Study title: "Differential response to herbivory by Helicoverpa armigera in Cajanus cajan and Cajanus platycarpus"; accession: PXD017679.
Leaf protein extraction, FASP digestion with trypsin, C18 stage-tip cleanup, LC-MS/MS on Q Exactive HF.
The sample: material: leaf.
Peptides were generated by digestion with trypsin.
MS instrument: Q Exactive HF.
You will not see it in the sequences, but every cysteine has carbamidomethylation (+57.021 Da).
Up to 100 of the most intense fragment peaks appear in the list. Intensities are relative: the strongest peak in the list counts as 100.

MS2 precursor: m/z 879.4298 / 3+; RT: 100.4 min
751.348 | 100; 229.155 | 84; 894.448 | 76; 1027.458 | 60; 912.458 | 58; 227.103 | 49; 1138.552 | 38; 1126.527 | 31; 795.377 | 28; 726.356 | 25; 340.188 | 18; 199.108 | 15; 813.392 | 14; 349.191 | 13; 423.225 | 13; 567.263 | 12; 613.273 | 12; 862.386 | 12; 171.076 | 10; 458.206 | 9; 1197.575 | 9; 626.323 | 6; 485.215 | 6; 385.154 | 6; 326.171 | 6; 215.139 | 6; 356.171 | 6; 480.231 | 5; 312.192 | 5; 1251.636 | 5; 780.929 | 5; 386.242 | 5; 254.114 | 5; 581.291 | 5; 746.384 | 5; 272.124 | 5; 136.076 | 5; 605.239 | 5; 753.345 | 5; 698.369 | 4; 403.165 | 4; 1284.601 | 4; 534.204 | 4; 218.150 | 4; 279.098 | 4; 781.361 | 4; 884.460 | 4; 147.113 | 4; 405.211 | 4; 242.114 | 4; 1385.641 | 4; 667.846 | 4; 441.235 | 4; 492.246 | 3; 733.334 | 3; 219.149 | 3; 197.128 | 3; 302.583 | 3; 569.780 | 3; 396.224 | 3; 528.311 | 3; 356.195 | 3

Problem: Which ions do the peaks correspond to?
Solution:
y1 +K	147.113
y2 +A	218.150
y3 +M	349.191
y4 +M	480.231
y5 +S	567.263
y7 +PS	751.348
y9 +FE	1027.458
y10 +V	1126.527
y11 +A	1197.575
y12 +S	1284.601
y13 +T	1385.641
b3 +AFH	356.171
b4 +E	485.215
b5 +Q	613.273
b6 +L	726.356
b7 +S	813.392
b8 +V	912.458
b10 +PE	1138.552
b10++	569.780
b11 +I	1251.636
b11++	626.323
y7-H2O	733.334
y8-H2O	862.386
b7-H2O	795.377
b8-H2O	894.448
b12-H2O++	667.846
a8	884.460
internal VP	197.128
internal PE-CO	199.108
internal IT	215.139
internal PE	227.103
internal PSS-H2O	254.114
internal PSS	272.124
internal VPE	326.171
internal PEI	340.188
internal PSSM	403.165
internal SAVF	405.211
internal PEIT	441.235
internal PSSMM	534.204
internal PSSMMA	605.239

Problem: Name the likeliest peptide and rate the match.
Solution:
1) AFHEQLSVPEITSAVFEPSSMMAK (prob. 99%)

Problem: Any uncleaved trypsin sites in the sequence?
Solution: None.

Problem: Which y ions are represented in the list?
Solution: y1, y2, y3, y4, y5, y7, y9, y10, y11, y12 and y13.

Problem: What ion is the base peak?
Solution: At m/z 751.348: y7, corresponding to the last 7 residues (PSSMMAK), charge 1+.

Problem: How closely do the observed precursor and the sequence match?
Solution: Error +0.5 ppm vs. calculated m/z 879.4293.